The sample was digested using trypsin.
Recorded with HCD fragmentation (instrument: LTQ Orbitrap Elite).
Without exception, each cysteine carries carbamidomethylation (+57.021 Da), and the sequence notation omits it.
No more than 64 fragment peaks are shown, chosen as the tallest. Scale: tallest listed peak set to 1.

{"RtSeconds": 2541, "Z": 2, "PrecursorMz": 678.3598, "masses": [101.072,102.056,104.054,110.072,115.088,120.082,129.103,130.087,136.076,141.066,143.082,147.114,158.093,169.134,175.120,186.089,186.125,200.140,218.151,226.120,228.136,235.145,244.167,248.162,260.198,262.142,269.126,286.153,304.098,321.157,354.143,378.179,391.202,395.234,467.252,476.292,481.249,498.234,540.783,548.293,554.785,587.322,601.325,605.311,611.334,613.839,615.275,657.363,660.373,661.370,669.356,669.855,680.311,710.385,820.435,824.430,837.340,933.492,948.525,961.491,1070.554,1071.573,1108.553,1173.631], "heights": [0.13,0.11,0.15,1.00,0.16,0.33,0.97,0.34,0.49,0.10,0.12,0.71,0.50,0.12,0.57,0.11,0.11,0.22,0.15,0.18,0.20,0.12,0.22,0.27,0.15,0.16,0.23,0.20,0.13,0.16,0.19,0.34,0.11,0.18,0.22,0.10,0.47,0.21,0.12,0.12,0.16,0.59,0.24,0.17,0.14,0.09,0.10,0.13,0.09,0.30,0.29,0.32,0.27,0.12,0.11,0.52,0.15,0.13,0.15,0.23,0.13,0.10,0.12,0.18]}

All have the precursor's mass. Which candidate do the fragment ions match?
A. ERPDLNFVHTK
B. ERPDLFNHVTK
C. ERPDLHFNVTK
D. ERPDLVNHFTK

Answer: D
Counting the matched b and y ions gives 9 for A, 9 for B, 9 for C and 13 for D.

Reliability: 0.99
Matched peaks: a1 (102.06) | immonium H (110.07) | immonium F (120.08) | y1-H2O (129.10) | y1-NH3 (130.09) | y1 (147.11) | y2 (248.16) | b2-NH3 (269.13) | b2 (286.15) | y3 (395.23) | b8++ (481.25) | b4 (498.23) | b9++ (554.79) | b10++ (605.31) | y10++ (613.84) | precursor-H2O++ (669.36) | precursor-H2O++ isotope (669.86) | b6 (710.39) | b7 (824.43) | a8 (933.49) | b8 (961.49) | b9 (1108.55)